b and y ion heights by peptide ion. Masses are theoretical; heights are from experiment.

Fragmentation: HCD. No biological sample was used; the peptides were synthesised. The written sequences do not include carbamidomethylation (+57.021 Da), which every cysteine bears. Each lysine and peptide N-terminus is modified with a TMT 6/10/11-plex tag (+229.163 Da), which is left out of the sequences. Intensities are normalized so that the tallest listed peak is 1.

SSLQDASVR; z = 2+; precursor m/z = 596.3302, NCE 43
175.119; 0.65 "y1"
274.187; 0.07 "y2"
317.202; 0.16 "b1"
361.219; 0.06 "y3"
404.234; 0.26 "b2"
432.257; 1.00 "y4"
517.318; 0.28 "b3"
547.283; 0.05 "y5"
645.377; 0.14 "b4"
675.342; 0.05 "y6"
760.404; 0.46 "b5"
788.426; 0.03 "y7"
831.441; 0.11 "b6"
875.458; 0.06 "y8"
918.473; 0.09 "b7"

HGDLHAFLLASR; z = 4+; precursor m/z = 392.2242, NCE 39
175.119; 0.36 "y1"
184.118; 0.07 "b1(2+)"
262.151; 0.21 "y2"
263.812; 0.09 "b5(3+)"
270.142; 0.13 "b3(2+)"
287.491; 0.01 "b6(3+)"
326.684; 0.04 "b4(2+)"
333.188; 0.68 "y3"
367.229; 0.06 "b1"
395.214; 1.00 "b5(2+)"
424.251; 0.02 "b2"
430.732; 0.37 "b6(2+)"
446.272; 0.36 "y4"
504.267; 0.02 "b7(2+)"
539.278; 0.69 "b3"
559.356; 0.10 "y5"
652.362; 0.60 "b4"
706.425; 0.02 "y6"
777.462; 0.01 "y7"
789.421; 0.01 "b5"

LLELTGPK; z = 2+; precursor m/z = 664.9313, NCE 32
316.202; 0.01 "y4(2+)"
343.254; 0.98 "b1"
376.276; 0.12 "y1"
456.338; 0.59 "b2"
473.328; 0.54 "y2"
530.350; 0.85 "y3"
585.381; 1.00 "b3"
631.398; 0.88 "y4"
698.465; 0.58 "b4"
744.482; 0.55 "y5"
799.513; 0.41 "b5"
856.534; 0.24 "b6"
873.524; 0.40 "y6"
953.587; 0.02 "b7"
986.608; 0.52 "y7"

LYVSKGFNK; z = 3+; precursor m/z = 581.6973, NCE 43
343.254; 1.00 "b1"
376.276; 0.32 "y1"
490.319; 0.21 "y2"
506.318; 0.62 "b2"
525.342; 0.06 "b5(2+)"
526.337; 0.06 "y5(2+)"
553.852; 0.05 "b6(2+)"
569.853; 0.15 "y6(2+)"
605.386; 0.24 "b3"
619.387; 0.14 "y7(2+)"
627.387; 0.03 "b7(2+)"
637.387; 0.09 "y3"
684.408; 0.03 "b8(2+)"
692.418; 0.12 "b4"
694.409; 0.43 "y4"
700.919; 0.16 "y8(2+)"
1138.698; 0.05 "y6"

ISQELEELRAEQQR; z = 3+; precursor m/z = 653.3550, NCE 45
175.119; 0.94 "y1"
303.178; 0.15 "y2"
343.254; 0.53 "b1"
394.212; 0.04 "y6(2+)"
430.286; 0.46 "b2"
431.236; 0.32 "y3"
450.754; 0.40 "y7(2+)"
515.275; 0.12 "y8(2+)"
558.345; 0.62 "b3"
560.279; 0.19 "y4"
579.797; 0.03 "y9(2+)"
631.316; 0.50 "y5"
636.339; 0.09 "y10(2+)"
664.375; 0.10 "b9(2+)"
687.387; 1.00 "b4"
764.414; 0.04 "b11(2+)"
800.472; 0.18 "b5"
808.405; 0.08 "y13(2+)"
929.514; 0.16 "b6"
1058.557; 0.08 "b7"

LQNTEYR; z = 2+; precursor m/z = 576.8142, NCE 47
175.119; 1.00 "y1"
338.182; 0.72 "y2"
343.254; 0.45 "b1"
467.225; 0.07 "y3"
471.313; 0.40 "b2"
568.273; 0.07 "y4"
585.356; 0.35 "b3"
682.315; 0.07 "y5"
686.403; 0.15 "b4"
810.374; 0.05 "y6"
815.446; 0.09 "b5"
978.509; 0.05 "b6"

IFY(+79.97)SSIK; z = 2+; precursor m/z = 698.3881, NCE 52
343.254; 1.00 "b1"
376.276; 0.51 "y1"
489.360; 0.11 "y2"
490.323; 0.46 "b2"
576.392; 0.10 "y3"
663.424; 0.07 "y4"
733.352; 0.12 "b3"
820.384; 0.05 "b4"

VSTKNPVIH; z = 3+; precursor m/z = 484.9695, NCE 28
156.077; 0.45 "y1"
269.161; 0.13 "y2"
329.239; 0.01 "b1"
437.792; 0.07 "b4(2+)"
465.282; 0.01 "y4"
494.813; 0.60 "b5(2+)"
543.340; 0.09 "b6(2+)"
592.874; 1.00 "b7(2+)"
649.416; 0.71 "b8(2+)"

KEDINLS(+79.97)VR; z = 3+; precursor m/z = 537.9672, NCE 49
175.119; 0.73 "y1"
274.187; 0.13 "y2"
294.218; 0.03 "b1(2+)"
358.739; 0.09 "b2(2+)"
416.252; 1.00 "b3(2+)"
472.794; 0.09 "b4(2+)"
529.816; 0.19 "b5(2+)"
586.358; 0.03 "b6(2+)"
587.428; 0.01 "b1"
831.498; 0.03 "b3"